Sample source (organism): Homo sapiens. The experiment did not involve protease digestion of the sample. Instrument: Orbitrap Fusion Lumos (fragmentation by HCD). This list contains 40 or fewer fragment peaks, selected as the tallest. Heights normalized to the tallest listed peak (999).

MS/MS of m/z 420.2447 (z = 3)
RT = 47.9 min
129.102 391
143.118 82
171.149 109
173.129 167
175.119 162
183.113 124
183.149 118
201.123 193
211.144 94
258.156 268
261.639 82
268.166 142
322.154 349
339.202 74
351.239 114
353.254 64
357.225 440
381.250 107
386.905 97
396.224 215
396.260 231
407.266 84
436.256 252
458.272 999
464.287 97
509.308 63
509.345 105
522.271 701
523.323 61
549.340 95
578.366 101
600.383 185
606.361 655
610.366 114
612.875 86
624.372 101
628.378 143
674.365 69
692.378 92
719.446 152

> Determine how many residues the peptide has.
The peptide has 11 residues.

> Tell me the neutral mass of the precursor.
The expression (m/z − 1.00728) × 3 evaluates to 1257.712 Da.

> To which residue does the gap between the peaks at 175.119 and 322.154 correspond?
The peaks are 147.035 apart, matching methionine (M) with oxidation with residue mass 147.035.

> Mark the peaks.
175.119: y1 +R, 322.154: y2 +M[+15.9949], 522.271: y4 +TV, 261.639: y4++, 692.378: y6 +GL, 624.372: b6, 258.156: y2-CH4SO, 357.225: y3-CH4SO, 458.272: y4-CH4SO, 628.378: y6-CH4SO, 674.365: y6-H2O, 339.202: b3-H2O, 436.256: b4-H2O, 549.340: b5-H2O, 606.361: b6-H2O, 719.446: b7-H2O, 201.123: a2, 268.166: internal PLG, 381.250: internal PLGL, 396.260: internal KPLG

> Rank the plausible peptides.
EVKPLGLTVM[+15.9949]R - very strong

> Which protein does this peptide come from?
Phytanoyl-CoA dioxygenase, peroxisomal (PHYH, O14832), residues 92 to 102.

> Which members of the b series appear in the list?
b6.

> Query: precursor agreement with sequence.
Theoretical m/z = 420.2444, thus error = +0.6 ppm.

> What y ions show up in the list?
y1, y2, y4 and y6.